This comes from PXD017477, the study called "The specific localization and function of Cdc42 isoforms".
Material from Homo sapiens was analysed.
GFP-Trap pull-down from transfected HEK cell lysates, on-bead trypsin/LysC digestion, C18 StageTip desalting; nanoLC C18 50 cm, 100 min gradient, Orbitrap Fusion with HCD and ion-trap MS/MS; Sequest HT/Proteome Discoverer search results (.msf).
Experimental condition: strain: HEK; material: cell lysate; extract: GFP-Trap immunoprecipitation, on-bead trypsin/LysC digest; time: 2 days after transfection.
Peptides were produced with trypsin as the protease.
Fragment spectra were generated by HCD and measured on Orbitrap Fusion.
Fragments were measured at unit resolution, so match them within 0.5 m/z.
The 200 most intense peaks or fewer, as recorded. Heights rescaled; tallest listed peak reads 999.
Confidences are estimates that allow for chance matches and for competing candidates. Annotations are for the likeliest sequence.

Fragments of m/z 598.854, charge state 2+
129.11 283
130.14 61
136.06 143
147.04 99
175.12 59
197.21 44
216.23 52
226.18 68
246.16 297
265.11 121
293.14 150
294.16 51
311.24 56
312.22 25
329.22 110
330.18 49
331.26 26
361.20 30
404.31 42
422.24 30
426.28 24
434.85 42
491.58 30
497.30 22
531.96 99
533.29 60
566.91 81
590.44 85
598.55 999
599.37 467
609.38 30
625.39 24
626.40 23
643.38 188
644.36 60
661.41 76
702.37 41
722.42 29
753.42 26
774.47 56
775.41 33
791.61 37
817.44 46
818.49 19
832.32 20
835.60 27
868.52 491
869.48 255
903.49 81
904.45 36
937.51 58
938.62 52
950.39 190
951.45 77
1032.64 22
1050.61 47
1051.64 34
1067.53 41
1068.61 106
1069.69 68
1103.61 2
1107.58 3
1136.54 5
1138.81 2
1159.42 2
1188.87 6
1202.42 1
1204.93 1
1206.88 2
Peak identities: y1 147.04, y3 331.26, y6 643.38, y8 868.52, y8^2 434.85, y9^2 491.58, y10 1068.61, b2 216.23, b3 329.22, b4 426.28, b9 937.51, b10 1050.61, y1-18 129.11, y6-18 625.39, y7-18 753.42, b3-18 311.24, b10-18 1032.64, y6+i 644.36, y8+i 869.48, y10+i 1069.69
Sequence: KSIPQPTNALK (high)
Calculated mass: 1195.6925 Da
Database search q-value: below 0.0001
Order taken from the database: P6-N8